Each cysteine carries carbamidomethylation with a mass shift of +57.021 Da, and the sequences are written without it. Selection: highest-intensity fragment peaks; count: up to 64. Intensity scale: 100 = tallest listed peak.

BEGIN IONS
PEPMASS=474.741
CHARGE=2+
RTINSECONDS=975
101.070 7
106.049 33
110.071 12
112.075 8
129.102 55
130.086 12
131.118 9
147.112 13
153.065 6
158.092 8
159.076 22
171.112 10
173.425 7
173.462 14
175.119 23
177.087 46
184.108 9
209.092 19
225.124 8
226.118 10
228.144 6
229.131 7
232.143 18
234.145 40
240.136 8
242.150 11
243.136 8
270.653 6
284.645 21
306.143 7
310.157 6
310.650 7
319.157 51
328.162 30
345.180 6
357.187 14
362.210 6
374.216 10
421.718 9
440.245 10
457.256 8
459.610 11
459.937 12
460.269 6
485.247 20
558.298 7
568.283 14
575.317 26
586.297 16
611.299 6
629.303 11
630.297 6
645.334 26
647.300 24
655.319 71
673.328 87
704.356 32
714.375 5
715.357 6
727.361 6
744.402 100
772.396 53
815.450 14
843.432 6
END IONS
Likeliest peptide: RAEQTSVAS
Confidence in the match: 99%
Mods: none | Formula: C37H65N13O16 | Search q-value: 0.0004 | Organism: Mus musculus | Residues whose order the peaks leave open: R1-A2
Fragment ions:
Q immonium: 101.07
y(1): 106.05
y(2)-H2O: 159.08
y(2): 177.09
b(2): 228.14
b(5)-H2O^2: 284.65
b(6)-H2O^2: 328.16
y(4)-H2O: 345.18
b(3): 357.19
b(4): 485.25
a(5): 558.30
b(5)-H2O: 568.28
b(5): 586.30
a(6): 645.33
b(6)-H2O: 655.32
b(6): 673.33
a(7): 744.40
b(7): 772.40
b(8): 843.43

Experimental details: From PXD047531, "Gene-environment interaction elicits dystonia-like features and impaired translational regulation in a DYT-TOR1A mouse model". The sample material stems from Mus musculus. The study tests whether a peripheral nerve crush injury triggers dystonia-like movement in mice carrying the DYT-TOR1A knock-in mutation, compared with wild-type mice. Cortex, striatum and cerebellum from injured and naive animals were profiled by proteomics as part of a multi-omic analysis. Sample details: material: cerebral cortex; treatment: naive (no nerve injury); fraction: 5. The peptides result from digestion with trypsin. Acquisition details: instrument Orbitrap Fusion, fragmentation HCD.